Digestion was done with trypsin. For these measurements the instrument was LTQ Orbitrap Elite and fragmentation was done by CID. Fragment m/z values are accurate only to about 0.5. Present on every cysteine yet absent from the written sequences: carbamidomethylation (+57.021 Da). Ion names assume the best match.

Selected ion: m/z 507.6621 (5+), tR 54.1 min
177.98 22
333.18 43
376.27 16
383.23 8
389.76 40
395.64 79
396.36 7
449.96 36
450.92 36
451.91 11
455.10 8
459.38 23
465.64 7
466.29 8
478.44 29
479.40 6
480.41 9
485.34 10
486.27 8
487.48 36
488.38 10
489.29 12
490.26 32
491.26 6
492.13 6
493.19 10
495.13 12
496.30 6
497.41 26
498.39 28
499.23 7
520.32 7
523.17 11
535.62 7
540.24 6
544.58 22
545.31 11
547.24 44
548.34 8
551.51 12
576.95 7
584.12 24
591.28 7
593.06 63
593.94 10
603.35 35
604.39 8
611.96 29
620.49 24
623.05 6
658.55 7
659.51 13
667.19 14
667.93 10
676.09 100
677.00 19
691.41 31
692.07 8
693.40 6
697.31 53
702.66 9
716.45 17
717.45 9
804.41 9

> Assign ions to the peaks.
[(333.18, "y3"), (547.24, "y5"), (487.48, "y9++"), (544.58, "y10++"), (593.06, "y11++"), (611.96, "b9++"), (676.09, "b10++"), (697.31, "b17+++"), (395.64, "y11+++ or y7++"), (548.34, "y5 M+1")]

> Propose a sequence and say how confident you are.
HYMQKEIYEQPNAIKNTLTGR
Conf.: 0.99

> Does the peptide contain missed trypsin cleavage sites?
Missed sites: 2, after K5 and K15.

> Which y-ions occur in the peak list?
y3, y5, y9, y10 and y11.

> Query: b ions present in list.
b9, b10 and b17.

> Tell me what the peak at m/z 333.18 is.
The m/z 333.18 peak is y3, meaning the last 3 residues (TGR), charge 1+.